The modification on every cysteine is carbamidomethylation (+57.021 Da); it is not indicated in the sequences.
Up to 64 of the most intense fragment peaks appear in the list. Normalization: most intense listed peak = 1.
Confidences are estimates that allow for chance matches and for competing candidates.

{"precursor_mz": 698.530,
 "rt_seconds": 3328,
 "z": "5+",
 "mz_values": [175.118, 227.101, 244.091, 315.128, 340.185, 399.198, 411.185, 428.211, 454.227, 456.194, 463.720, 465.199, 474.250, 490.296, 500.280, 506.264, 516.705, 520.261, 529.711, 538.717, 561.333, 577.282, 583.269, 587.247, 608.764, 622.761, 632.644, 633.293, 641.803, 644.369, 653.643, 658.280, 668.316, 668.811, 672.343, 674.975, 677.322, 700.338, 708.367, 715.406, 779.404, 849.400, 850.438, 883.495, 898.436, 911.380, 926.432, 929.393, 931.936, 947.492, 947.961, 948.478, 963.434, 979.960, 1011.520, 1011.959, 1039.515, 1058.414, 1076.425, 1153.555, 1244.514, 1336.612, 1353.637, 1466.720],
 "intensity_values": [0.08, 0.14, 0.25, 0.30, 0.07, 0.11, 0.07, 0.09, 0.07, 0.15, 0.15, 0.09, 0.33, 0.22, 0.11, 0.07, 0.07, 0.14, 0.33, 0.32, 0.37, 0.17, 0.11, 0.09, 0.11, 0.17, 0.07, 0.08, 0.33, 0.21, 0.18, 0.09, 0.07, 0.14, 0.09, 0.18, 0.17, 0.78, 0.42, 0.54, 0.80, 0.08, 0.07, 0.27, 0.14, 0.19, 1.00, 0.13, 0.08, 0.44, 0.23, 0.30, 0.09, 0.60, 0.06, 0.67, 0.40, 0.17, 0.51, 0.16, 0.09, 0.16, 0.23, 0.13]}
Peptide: LDRWEPELNEAIPNDERDTTM[Oxidation]PAAM[Oxidation]ATTLR [99%]
Elemental formula: C146H234N42O53S2 | Calculated monoisotopic mass: 3487.6348 Da | Intensity explained: 75% | Bonds covered: 16 of 29 | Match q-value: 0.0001 | Order not shown by the fragments: L1-E5, N14-M21, T27-L29
Ion assignments: y1 at 175.118; y4 at 490.296; y5 at 561.333; y6 at 708.367; y7 at 779.404; y8 at 850.438; y9 at 947.492; y9(2+) at 474.250; y17(2+) at 963.434; y18(2+) at 1011.959; y18(3+) at 674.975; b5 at 700.338; b6(2+) at 399.198; b7 at 926.432; b7(2+) at 463.720; b8 at 1039.515; b8(2+) at 520.261; b9 at 1153.555; b9(2+) at 577.282; b10(2+) at 641.803; b11 at 1353.637; b11(2+) at 677.322; b12 at 1466.720; y6-CH4SO at 644.369; y7-CH4SO at 715.406; y9-CH4SO at 883.495; y18-CH4SO(2+) at 979.960; b10-NH3(2+) at 633.293; b11-NH3 at 1336.612; b11-H2O(2+) at 668.316; b11-NH3(2+) at 668.811; a5 at 672.343; a7 at 898.436; a8 at 1011.520; int. EP at 227.101; int. NE at 244.091; int. NEA at 315.128; int. PEL at 340.185; int. LNEA at 428.211; int. PELN at 454.227; int. PELNE at 583.269

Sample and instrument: Digestion protease: trypsin. Mass spectrometer: Orbitrap Fusion Lumos. Fragmentation method: HCD.